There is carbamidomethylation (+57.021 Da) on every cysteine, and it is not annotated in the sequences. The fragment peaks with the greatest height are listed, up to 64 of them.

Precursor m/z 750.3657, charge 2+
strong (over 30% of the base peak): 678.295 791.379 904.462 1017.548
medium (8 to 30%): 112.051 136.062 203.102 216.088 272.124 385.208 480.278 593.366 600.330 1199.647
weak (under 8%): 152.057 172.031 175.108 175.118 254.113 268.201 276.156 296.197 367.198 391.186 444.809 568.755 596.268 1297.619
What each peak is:
- 904.462: y8
- 791.379: y7
- 678.295: y6
- 1017.548: y9
- 385.208: b4-H3PO4
- 1199.647: y11-H3PO4
- 272.124: b3-H3PO4
- 203.102: b2
- 600.330: y11-H3PO4++
- 175.108: a2
- 1297.619: y11
- 596.268: b5
- 276.156: y2
- 391.186: y3
ID: TTS[Phospho]LIIISEADEK (0.99)
Mods: phosphorylation on S3 | Formula: C61H107N14O27P | Monoisotopic mass: 1498.7168 Da | Precursor error: +0.1 ppm | Explained intensity: 74% | Cleavages seen: 7 of 12 | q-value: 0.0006 | Organism: Exaiptasia diaphana | Order not shown by the fragments: S3-L4, S8-A10, E12-K13

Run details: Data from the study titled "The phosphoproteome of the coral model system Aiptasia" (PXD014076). The sample under study is from Exaiptasia diaphana. The sample: material: whole anemones; extract: TiO2 phosphopeptide enrichment after high pH fractionation. Enzyme used for proteolysis: trypsin. Fragments with a clear isotope pattern were recalculated as singly charged ions.